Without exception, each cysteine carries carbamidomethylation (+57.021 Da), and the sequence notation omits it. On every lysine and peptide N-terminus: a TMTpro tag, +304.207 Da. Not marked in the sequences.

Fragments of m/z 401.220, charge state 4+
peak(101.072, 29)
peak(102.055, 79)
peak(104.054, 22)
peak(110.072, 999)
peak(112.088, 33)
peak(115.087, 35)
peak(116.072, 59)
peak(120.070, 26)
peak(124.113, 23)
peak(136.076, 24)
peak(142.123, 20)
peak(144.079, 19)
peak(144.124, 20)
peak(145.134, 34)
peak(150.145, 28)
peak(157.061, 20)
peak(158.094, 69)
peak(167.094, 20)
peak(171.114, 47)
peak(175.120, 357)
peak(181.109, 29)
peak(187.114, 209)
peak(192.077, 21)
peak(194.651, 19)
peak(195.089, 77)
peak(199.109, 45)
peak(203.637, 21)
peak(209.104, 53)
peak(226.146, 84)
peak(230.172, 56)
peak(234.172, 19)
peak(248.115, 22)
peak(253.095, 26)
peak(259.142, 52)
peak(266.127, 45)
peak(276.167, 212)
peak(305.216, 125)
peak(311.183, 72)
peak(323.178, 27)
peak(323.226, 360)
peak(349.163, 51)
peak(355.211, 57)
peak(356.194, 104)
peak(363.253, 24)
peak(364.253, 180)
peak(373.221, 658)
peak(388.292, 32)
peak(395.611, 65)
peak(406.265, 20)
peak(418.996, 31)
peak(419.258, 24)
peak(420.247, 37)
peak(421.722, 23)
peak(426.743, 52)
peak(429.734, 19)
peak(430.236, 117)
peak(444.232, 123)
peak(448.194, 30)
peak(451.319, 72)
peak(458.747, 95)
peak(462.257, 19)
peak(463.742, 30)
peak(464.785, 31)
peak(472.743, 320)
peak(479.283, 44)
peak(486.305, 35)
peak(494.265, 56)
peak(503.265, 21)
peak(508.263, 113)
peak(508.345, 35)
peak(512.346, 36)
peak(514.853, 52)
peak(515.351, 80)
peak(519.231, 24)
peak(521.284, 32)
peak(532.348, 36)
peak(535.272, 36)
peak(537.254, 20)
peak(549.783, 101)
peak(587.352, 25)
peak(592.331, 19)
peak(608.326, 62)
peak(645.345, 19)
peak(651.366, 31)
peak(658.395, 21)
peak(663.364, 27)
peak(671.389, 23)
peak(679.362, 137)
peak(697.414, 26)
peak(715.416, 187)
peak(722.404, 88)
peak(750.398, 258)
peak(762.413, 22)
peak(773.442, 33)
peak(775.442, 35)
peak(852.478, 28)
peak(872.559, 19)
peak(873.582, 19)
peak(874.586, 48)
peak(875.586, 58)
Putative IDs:
1. SSEAAHGATLPTR - 99%
PTMs: only the fixed ones
Formula: C61[13C]7H113N19[15N]2O23
Matched intensity: 67%
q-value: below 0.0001
Measured neutral mass: 1600.851 Da
Stretches of unproven order: S1-S2
Peak labels: 110.07 (Imm-H) | 373.22 (y(3)) | 175.12 (y(1)) | 472.74 (b(7)^2+) | 750.40 (b(5)) | 276.17 (y(2)) | 187.11 (y(3)^2+) | 715.42 (y(7)) | 364.25 (a(1)) | 679.36 (b(4)) | 305.22 (intact tag) | 444.23 (b(6)^2+) | 508.26 (b(8)^2+) | 356.19 (y(3)-17) | 549.78 (b(9)-18^2+) | 722.40 (a(5)) | 102.06 (Imm-E) | 195.09 (internal HG) | 158.09 (y(1)-17) | 608.33 (b(3)) | 355.21 (y(3)-18) | 209.10 (internal AH) | 426.74 (y(8)^2+) | 259.14 (y(2)-17) | 171.11 (internal PT-28) | 199.11 (internal PT) | 266.13 (internal AHG) | 479.28 (b(2)) | 486.31 (y(4)) | 112.09 (Imm-R-17) | 651.37 (a(4)) | 463.74 (b(7)-18^2+) | 181.11 (internal AH-28) | 852.48 (y(8)) | 587.35 (y(5)) | 658.40 (y(6)) | 167.09 (internal HG-28) | 462.26 (y(9)^2+)

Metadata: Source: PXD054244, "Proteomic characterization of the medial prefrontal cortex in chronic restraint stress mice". The biological material was derived from Mus musculus. Experimental condition: material: medial prefrontal cortex. Proteins were digested with trypsin. Run on Orbitrap Fusion Lumos.